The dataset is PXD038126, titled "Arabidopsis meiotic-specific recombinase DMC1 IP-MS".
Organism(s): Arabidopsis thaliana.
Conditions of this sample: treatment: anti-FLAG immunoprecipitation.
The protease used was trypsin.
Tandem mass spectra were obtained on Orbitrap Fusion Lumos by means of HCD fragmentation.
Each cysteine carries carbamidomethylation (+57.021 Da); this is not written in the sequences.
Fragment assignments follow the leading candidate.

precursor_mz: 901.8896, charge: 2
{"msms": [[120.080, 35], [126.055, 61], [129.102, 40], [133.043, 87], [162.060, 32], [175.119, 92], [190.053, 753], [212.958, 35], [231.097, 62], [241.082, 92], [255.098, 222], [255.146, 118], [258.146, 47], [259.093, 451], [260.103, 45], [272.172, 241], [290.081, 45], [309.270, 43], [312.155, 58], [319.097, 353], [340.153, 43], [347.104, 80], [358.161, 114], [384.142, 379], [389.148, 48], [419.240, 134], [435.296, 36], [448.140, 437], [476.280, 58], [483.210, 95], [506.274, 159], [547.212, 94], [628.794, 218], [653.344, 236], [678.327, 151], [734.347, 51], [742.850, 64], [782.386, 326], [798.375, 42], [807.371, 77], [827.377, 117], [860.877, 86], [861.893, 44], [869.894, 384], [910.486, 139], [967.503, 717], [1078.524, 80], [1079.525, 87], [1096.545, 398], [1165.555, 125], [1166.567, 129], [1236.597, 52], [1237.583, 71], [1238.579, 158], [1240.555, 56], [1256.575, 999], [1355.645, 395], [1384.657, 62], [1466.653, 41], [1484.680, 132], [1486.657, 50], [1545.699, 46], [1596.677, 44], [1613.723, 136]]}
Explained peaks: immonium F at 120.080; immonium C(cam) at 133.043; a1+ at 162.060; y1+ at 175.119; b1+ at 190.053; int(EE-CO) at 231.097; int(EE-H2O) at 241.082; b2-CH4SO+ at 255.098; y2-NH3+ at 255.146; int(KE) at 258.146; int(EE) at 259.093; y2+ at 272.172; int(CE) at 290.081; b2+ at 319.097; int(EEV-H2O) at 340.153; int(CEG) at 347.104; int(EEV) at 358.161; b3-CH4SO+ at 384.142; int(EVC) at 389.148; y3+ at 419.240; b3+ at 448.140; b4-CH4SO+ at 483.210; y4+ at 506.274; b4+ at 547.212; y10++ at 628.794; y5+ at 653.344; y11++ at 678.327; y12++ at 742.850; y6+ at 782.386; y13++ at 807.371; parent-CH4SO++ at 869.894; y7+ at 910.486; y8+ at 967.503; y9-H2O+ at 1078.524; y9-NH3+ at 1079.525; y9+ at 1096.545; y10+ at 1256.575; y11+ at 1355.645; y12+ at 1484.680; y13+ at 1613.723
First choice: [+42.0106]-M[+15.9949]EEVCEGKEFSFPR
Est. probability: 99%
Next best: none found
PTMs: acetylation on the N-terminus and oxidation on M1
Chemical formula: C77H115N19O27S2
Calculated monoisotopic mass: 1801.7651 Da
Precursor mass error: -0.3 ppm
Bonds covered: 13 of 13
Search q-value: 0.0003
Precursor neutral mass: 1801.765 Da
Stretches of unproven order: none